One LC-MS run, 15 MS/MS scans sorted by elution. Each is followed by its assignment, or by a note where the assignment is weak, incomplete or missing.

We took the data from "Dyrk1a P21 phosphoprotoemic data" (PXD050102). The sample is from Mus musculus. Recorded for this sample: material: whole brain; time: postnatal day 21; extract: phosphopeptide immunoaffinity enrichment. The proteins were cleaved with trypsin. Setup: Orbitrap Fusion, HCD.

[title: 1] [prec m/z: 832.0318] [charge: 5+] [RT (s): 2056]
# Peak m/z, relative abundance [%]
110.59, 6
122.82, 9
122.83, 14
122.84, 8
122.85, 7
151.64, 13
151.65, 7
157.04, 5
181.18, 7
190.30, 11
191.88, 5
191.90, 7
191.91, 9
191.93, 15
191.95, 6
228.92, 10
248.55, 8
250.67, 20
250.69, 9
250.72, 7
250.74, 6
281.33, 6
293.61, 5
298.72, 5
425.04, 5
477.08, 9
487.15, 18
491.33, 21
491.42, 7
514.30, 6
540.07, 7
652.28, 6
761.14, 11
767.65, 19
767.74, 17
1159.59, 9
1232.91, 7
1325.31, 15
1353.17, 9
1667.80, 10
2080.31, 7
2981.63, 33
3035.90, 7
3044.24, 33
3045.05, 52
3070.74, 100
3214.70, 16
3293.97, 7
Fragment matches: -
Sequence: unidentified

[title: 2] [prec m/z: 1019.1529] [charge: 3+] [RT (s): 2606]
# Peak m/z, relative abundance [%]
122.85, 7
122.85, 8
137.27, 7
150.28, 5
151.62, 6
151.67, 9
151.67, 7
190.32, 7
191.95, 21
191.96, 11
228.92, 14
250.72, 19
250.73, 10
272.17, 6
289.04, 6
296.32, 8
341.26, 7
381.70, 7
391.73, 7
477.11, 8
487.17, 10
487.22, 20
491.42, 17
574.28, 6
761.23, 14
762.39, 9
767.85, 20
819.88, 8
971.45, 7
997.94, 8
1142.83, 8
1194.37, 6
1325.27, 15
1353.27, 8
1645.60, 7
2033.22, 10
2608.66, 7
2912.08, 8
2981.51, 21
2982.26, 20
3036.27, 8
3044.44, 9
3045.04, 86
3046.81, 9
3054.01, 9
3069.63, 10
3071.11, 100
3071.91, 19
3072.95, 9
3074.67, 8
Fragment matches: 272.17 = y2; 971.45 = y11; 819.88 = y19(2+); 762.39 = b5
Sequence: [TMTpro]-DEAAAAAGGEGAAAPGEQAGGAGAEGAAGGEPR - about even, 60%; alternatively something unlisted - about even, 40%

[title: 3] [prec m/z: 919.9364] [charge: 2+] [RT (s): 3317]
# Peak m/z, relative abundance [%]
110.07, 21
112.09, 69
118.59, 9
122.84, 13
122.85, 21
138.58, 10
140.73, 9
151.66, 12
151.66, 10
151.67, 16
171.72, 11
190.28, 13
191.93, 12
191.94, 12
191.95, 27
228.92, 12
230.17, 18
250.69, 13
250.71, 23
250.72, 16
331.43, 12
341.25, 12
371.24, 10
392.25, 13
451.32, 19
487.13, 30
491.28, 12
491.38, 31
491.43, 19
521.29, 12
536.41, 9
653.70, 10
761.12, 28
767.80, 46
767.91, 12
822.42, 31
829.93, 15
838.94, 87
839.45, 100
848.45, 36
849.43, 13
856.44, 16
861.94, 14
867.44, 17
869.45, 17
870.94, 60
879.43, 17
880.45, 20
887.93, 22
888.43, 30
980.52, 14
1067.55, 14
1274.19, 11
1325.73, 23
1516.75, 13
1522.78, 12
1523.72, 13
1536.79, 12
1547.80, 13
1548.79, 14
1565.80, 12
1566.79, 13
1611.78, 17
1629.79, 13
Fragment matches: -
Sequence: none found

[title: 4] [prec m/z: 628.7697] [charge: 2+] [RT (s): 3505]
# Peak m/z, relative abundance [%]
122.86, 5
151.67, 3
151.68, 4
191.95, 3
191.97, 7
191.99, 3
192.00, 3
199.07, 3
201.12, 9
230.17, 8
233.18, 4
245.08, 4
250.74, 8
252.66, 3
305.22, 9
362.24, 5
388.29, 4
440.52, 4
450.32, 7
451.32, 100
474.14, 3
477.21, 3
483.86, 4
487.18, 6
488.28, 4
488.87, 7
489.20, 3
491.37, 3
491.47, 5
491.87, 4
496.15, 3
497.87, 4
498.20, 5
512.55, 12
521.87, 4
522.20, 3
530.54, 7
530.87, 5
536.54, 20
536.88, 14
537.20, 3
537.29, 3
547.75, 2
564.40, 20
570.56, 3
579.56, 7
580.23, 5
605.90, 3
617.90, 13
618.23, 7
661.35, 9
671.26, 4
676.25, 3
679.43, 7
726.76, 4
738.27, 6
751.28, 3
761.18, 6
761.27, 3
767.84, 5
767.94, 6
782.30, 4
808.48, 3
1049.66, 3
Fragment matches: -
Sequence: no confident match

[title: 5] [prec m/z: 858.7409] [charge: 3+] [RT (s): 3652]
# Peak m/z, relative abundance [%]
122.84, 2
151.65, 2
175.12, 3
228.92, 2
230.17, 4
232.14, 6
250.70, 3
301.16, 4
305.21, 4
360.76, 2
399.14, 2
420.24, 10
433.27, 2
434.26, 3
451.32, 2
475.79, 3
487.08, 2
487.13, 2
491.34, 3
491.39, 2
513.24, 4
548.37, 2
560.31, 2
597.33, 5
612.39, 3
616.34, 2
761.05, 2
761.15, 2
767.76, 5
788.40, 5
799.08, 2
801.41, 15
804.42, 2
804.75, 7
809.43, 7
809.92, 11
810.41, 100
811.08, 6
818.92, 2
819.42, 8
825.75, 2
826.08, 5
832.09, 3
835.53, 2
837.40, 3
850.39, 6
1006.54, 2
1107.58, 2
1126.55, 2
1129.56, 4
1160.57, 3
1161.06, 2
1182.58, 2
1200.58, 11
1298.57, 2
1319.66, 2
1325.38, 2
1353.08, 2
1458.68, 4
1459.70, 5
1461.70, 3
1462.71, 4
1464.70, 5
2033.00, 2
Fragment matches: -
Sequence: no confident match

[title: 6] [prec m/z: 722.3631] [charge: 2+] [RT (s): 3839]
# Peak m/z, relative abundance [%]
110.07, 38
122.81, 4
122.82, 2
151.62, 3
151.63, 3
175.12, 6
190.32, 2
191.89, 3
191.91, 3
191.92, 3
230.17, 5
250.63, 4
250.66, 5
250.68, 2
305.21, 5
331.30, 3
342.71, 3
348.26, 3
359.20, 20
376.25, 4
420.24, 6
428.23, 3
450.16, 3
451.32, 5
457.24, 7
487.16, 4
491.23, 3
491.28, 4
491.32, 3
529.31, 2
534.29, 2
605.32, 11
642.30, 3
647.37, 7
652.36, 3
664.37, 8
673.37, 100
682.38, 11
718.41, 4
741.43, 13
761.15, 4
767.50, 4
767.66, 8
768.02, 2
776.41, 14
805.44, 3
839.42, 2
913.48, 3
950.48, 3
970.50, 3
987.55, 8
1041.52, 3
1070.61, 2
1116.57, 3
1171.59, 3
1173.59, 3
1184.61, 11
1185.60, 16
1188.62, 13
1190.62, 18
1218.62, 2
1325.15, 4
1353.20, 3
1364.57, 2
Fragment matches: 175.12 = y1; 359.20 = y3; 376.25 = b1; 605.32 = b4; 718.41 = b5; 805.44 = b6; 428.23 = y4-H3PO4; 741.43 = y7-H3PO4; 913.48 = y9-H3PO4; 457.24 = y9-H3PO4(2+); 970.50 = y10-H3PO4; 987.55 = b8-H3PO4; 348.26 = a1; 673.37 = precursor-H3PO4(2+); 305.21 = intact tag
Sequence: [TMTpro]-AGGDLSLS[Phospho]PSR - highly likely, 95%
Mods: a TMTpro tag on the N-terminus and phosphorylation on S8; Cleavages seen: 6 of 10

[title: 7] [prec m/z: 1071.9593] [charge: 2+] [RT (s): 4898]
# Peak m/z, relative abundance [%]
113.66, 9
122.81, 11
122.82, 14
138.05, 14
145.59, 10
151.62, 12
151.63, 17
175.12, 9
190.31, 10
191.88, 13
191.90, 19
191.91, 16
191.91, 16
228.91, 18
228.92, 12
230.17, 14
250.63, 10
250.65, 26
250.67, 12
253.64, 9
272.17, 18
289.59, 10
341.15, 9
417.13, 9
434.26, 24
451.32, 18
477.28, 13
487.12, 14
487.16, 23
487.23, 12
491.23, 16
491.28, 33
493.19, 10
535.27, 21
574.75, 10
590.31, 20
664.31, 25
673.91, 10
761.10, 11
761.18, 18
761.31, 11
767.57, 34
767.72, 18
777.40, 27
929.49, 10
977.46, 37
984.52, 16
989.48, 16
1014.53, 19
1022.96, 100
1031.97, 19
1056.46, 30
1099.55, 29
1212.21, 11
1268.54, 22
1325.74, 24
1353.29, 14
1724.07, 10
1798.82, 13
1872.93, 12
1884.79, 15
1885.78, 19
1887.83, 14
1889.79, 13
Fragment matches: 175.12 = y1; 272.17 = y2; 535.27 = b2; 664.31 = b3; 777.40 = b4; 989.48 = b6; 1056.46 = y8-H3PO4; 1268.54 = y10-H3PO4; 1022.96 = precursor-H3PO4(2+)
Sequence: [TMTpro]-DDELPDYTYC[Carbamidomethyl]S[Phospho]QPR - about even, 40%; alternatively [TMTpro]-DDELPDYT[Phospho]YC[Carbamidomethyl]SQPR - less likely, 30%; alternatively something unlisted - less likely, 30%
The peaks do not settle the modification site.

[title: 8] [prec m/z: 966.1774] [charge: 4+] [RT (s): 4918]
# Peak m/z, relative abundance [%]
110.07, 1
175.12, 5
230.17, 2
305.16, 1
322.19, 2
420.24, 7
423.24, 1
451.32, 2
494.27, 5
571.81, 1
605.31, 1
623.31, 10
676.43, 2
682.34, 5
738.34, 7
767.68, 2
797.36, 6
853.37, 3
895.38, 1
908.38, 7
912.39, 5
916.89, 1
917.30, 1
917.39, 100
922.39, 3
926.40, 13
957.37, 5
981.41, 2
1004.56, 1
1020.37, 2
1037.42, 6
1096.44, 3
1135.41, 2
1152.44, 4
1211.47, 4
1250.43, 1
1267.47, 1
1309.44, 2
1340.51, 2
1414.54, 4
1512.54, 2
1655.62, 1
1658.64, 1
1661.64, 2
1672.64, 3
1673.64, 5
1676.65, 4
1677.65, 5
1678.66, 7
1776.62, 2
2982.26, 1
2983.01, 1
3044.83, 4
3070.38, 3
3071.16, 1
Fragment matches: 175.12 = y1; 1096.44 = y8; 1211.47 = y9; 1340.51 = y10; 1672.64 = y13; 926.40 = y22(3+); 623.31 = b3; 1655.62 = y13-NH3; 605.31 = b3-H2O
Sequence: [TMTpro]-C[Carbamidomethyl]TGLDFSFERSEELDVNAFEDIMAFY[Phospho]ESR - highly likely, 85%; alternatively something unlisted - less likely, 15%
Mods: a TMTpro tag on the N-terminus, carbamidomethylation on C1 and phosphorylation on Y26; Cleavages seen: 7 of 28

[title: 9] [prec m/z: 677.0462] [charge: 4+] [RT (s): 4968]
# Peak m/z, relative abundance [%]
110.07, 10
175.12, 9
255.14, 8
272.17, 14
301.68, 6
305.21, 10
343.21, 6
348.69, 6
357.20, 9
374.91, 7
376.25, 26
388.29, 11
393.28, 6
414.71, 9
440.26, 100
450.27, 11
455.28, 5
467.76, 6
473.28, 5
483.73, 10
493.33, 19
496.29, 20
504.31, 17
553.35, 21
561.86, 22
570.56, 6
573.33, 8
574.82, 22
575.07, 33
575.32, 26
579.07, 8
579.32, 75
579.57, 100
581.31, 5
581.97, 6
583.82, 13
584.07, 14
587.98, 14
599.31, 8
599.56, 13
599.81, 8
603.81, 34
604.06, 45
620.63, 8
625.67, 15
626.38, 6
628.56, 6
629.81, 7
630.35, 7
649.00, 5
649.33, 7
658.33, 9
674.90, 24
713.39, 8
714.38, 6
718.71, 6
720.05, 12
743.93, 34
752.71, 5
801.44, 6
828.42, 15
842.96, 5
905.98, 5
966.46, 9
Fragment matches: -
Sequence: no reliable match

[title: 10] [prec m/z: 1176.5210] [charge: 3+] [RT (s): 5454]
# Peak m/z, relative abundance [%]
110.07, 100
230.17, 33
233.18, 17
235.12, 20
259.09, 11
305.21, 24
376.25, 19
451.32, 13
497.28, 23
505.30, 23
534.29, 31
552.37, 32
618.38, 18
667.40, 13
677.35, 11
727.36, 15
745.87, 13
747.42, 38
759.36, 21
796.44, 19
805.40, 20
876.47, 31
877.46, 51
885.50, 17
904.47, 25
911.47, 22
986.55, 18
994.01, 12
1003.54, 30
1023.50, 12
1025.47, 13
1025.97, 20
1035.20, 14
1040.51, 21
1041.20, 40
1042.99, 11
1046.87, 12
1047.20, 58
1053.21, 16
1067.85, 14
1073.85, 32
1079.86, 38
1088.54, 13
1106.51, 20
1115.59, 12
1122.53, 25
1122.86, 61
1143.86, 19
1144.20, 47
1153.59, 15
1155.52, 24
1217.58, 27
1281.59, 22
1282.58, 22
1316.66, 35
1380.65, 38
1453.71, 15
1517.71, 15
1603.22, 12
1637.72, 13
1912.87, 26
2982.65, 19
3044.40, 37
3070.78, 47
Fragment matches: -
Sequence: unknown

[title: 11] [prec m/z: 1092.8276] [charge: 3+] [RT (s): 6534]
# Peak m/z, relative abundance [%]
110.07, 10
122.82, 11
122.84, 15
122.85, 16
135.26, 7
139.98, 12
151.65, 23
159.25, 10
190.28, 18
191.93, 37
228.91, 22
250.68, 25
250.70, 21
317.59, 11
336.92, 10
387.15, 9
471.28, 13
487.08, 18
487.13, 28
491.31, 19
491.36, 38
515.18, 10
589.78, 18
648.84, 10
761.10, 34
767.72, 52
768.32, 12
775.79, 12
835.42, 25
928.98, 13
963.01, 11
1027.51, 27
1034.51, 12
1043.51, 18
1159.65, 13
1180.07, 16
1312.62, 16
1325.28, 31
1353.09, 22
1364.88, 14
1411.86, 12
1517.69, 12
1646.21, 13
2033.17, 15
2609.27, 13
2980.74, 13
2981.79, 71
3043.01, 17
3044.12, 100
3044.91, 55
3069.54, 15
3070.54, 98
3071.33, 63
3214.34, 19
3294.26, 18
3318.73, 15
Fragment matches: -
Sequence: unknown

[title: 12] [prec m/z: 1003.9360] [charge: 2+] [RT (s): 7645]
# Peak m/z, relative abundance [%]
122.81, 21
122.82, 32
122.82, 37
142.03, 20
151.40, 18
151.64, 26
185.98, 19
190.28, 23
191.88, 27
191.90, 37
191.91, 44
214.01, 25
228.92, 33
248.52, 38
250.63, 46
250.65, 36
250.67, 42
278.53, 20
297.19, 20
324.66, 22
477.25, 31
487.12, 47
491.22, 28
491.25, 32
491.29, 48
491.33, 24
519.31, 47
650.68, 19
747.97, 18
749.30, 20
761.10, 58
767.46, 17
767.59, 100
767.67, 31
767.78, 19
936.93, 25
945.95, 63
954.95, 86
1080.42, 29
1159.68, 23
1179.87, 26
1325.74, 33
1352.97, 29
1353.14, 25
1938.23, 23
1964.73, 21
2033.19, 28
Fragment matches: -
Sequence: not identified

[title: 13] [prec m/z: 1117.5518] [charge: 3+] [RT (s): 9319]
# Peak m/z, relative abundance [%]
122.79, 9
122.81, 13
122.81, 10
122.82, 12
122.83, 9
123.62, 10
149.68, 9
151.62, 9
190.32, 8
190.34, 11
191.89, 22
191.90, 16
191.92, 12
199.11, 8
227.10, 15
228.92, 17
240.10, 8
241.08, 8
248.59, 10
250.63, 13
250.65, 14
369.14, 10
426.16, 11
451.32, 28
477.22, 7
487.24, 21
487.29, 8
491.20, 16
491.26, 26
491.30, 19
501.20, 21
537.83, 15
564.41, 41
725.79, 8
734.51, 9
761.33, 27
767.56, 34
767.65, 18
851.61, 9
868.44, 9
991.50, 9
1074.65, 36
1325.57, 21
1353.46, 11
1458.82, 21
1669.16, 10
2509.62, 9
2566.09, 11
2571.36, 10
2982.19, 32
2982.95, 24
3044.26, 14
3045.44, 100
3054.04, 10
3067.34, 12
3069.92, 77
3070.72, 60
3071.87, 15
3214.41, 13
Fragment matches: 451.32 = y1; 564.41 = y2; 734.51 = y4; 1074.65 = y7; 537.83 = y7(2+); 1458.82 = y11; 501.20 = b5; 241.08 = b2-H2O; 369.14 = b3-H2O; 426.16 = b4-H2O
Sequence: [Acetyl]-SEQGGLT[Phospho]PTILEEGQTEPESAPENGILK[TMTpro] - about even, 45%; alternatively [Acetyl]-SEQGGLTPT[Phospho]ILEEGQTEPESAPENGILK[TMTpro] - less likely, 5%; alternatively something unlisted - about even, 50%
The peaks do not settle the modification site.

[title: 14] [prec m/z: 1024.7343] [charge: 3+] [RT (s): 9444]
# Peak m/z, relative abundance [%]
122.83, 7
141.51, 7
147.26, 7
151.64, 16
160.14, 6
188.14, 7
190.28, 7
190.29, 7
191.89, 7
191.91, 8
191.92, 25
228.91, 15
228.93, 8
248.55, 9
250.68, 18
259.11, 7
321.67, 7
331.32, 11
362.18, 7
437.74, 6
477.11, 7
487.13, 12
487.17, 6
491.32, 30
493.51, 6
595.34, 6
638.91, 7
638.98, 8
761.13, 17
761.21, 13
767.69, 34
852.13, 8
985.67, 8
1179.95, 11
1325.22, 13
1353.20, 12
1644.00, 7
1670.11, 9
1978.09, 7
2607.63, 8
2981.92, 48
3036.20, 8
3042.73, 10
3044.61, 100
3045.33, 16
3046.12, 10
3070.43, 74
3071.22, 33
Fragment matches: -
Sequence: no reliable match

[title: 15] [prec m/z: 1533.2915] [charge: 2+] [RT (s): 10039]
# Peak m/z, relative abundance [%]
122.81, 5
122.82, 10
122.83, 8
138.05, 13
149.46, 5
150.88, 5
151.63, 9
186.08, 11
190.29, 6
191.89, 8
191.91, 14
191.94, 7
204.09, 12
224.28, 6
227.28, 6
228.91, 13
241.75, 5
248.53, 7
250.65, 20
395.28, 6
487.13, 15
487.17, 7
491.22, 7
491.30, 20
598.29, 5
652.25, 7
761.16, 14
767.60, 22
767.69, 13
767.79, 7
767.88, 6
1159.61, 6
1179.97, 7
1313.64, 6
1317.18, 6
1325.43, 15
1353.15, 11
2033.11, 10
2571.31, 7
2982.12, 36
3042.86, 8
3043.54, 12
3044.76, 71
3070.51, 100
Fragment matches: -
Sequence: unidentified